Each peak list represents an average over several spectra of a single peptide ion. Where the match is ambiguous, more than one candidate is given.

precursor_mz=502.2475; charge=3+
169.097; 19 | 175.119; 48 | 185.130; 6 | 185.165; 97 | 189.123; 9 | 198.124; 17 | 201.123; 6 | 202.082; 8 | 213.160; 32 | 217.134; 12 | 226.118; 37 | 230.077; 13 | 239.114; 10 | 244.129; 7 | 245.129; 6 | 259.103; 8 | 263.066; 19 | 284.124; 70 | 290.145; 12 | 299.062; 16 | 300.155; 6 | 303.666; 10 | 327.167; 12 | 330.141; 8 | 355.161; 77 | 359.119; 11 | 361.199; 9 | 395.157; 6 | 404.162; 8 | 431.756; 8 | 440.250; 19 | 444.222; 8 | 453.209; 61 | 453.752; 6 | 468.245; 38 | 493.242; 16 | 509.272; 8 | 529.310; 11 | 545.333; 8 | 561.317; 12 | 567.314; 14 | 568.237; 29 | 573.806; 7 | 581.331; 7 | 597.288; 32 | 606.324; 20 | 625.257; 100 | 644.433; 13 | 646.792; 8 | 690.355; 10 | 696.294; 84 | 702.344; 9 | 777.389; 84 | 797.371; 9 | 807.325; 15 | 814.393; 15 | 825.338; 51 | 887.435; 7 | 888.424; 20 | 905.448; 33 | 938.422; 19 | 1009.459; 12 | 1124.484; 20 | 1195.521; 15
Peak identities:
m/z 175.119: y1+ +R
m/z 290.145: y2+ +D
m/z 453.209: y3+ +Y
m/z 568.237: y4+ +D
m/z 625.257: y5+ +G
m/z 696.294: y6+ +A
m/z 825.338: y7+ +E
m/z 938.422: y8+ +L
m/z 1009.459: y9+ +A
m/z 1124.484: y10+ +D
m/z 1195.521: y11+ +A
m/z 646.792: y12++ +P
m/z 213.160: b2+ +LV
m/z 567.314: b6+
m/z 807.325: y7-H2O+
m/z 185.165: a2+
m/z 169.097: PA internal
m/z 185.130: AL internal
m/z 284.124: PAD internal
m/z 300.155: DAL internal
m/z 355.161: PADA internal
m/z 468.245: PADAL internal
m/z 597.288: PADALE internal
Call: LVPADALEAGDYDR
Estimated confidence: 0.99
PTMs: none
Chemical formula: C65H101N17O24
Monoisotopic mass: 1503.7205 Da
Bonds covered: 12 of 13
Protein match: KHG/KDPG aldolase (eda, P0A955)
Protein positions: 186-199
Organism: Escherichia coli
Order taken from the database: L1-V2

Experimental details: The sample derives from Escherichia coli. Ions fragmented via HCD.